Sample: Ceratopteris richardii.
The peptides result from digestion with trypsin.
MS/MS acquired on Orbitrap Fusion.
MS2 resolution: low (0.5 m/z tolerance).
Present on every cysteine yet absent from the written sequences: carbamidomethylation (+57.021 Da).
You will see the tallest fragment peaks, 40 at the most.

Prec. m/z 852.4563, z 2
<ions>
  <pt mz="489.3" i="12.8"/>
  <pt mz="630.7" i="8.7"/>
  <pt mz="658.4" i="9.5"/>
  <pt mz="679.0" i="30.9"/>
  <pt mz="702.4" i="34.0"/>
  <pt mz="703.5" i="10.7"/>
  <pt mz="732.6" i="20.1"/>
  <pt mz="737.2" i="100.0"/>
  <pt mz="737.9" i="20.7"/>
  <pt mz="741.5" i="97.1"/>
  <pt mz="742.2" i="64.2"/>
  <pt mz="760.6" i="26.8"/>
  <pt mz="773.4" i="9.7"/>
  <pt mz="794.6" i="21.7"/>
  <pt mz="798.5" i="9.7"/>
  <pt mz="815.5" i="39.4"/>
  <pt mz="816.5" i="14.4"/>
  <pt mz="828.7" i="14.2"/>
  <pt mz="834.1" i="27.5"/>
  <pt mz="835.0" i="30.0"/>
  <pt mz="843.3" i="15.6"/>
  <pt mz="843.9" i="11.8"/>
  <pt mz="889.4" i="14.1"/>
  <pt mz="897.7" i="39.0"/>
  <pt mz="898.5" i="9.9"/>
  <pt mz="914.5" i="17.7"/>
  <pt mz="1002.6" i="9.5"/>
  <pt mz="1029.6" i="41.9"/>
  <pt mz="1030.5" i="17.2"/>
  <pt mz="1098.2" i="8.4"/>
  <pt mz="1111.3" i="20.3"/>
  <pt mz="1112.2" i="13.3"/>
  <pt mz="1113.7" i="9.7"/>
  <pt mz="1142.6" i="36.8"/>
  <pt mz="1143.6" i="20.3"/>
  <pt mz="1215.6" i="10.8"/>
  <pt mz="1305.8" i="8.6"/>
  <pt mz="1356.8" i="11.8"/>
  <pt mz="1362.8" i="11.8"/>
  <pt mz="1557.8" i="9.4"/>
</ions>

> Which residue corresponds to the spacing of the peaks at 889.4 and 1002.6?
The gap amounts to 113.2; the matching residue is leucine or isoleucine (L/I) at residue mass 113.1.

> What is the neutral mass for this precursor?
From (m/z − 1.00728) × 2 we get 1702.898 Da.

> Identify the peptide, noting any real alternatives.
{"AGVNGYLDVLNVDQVK": "90%"}

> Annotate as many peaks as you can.
489.3 y4 | 658.4 b7-NH3 | 702.4 y6 | 703.5 y6 isotope | 773.4 b8-NH3 | 815.5 y7 | 816.5 y7 isotope | 843.3 p-H2O++ | 889.4 b9 | 914.5 y8 | 1002.6 b10 | 1029.6 y9 | 1030.5 y9 isotope | 1142.6 y10 | 1143.6 y10 isotope | 1215.6 b12 | 1305.8 y11 | 1362.8 y12 | 1557.8 b15